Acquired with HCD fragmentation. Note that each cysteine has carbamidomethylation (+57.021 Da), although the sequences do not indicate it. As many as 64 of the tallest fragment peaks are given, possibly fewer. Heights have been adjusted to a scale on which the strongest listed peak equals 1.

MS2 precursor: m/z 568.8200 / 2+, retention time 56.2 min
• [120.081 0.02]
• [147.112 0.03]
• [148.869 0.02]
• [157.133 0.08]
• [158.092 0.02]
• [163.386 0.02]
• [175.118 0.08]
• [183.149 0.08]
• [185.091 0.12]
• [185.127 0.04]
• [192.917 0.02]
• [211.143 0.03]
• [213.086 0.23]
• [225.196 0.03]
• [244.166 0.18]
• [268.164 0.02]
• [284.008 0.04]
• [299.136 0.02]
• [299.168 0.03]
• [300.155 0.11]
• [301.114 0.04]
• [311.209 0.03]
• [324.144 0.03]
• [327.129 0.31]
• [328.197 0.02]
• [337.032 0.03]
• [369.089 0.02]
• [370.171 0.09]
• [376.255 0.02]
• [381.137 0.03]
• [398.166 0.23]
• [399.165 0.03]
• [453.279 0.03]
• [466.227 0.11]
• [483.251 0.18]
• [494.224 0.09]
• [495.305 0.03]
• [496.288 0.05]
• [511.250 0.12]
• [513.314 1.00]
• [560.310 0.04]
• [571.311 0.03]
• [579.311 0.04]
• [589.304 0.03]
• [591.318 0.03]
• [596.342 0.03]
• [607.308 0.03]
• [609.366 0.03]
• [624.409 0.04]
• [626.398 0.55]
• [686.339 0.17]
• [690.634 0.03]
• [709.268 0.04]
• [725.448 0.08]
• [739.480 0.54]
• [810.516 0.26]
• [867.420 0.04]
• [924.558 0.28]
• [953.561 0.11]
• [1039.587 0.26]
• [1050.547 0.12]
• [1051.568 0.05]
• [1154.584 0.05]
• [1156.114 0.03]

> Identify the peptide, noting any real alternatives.
1) PDNALLPAGLR (90%)

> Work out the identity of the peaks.
157.133 -> int(AL-CO), 158.092 -> y1-NH3+, 175.118 -> y1+, 183.149 -> int(LP-CO), 185.091 -> a2+, 185.127 -> int(AL), 211.143 -> int(LP), 213.086 -> b2+, 299.136 -> a3+, 299.168 -> int(NAL), 301.114 -> int(DNA), 327.129 -> b3+, 328.197 -> y3-NH3+, 370.171 -> a4+, 381.137 -> b4-NH3+, 398.166 -> b4+, 483.251 -> a5+, 494.224 -> b5-NH3+, 496.288 -> y5-NH3+, 511.250 -> b5+, 513.314 -> y5+, 560.310 -> p-NH3++, 607.308 -> b6-NH3+, 609.366 -> y6-NH3+, 626.398 -> y6+, 739.480 -> y7+, 810.516 -> y8+, 924.558 -> y9+, 1039.587 -> y10+